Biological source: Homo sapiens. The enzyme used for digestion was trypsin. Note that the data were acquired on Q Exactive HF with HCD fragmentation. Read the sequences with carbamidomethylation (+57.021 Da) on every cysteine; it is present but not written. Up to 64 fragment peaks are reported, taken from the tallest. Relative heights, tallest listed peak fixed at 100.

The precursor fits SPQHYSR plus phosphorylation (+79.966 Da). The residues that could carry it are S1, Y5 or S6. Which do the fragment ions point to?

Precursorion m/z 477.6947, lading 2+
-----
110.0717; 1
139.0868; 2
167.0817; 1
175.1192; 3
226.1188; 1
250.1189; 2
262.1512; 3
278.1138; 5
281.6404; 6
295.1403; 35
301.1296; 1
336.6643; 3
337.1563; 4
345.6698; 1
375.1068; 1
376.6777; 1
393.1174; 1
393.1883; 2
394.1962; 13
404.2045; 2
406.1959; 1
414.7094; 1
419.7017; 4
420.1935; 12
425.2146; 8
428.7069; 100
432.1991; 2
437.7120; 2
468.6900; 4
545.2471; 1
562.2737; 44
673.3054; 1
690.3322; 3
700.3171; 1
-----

The site that agrees with y6++ at 394.1962, y3 at 425.2146 and y4 at 562.2737 is S1 and not Y5. The ions y6++ at 394.1962, y3 at 425.2146 and y4 at 562.2737 fit S1 and not S6. Site: S1. Peptide: S[Phospho]PQHYSR.

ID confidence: 0.99
Assignments: immonium H = 110.0717, b2-H3PO4 = 167.0817, y1 = 175.1192, internal PQ = 226.1188, y2 = 262.1512, y4++ = 281.6404, b3-H3PO4 = 295.1403, internal HY = 301.1296, y5-H2O++ = 336.6643, y5-NH3++ = 337.1563, y5++ = 345.6698, b3-H2O = 375.1068, b3 = 393.1174, y6++ = 394.1962, y3 = 425.2146, p-H3PO4++ = 428.7069, b4-H3PO4 = 432.1991, p-H2O++ = 468.6900, y4-NH3 = 545.2471, y4 = 562.2737, y5-NH3 = 673.3054, y5 = 690.3322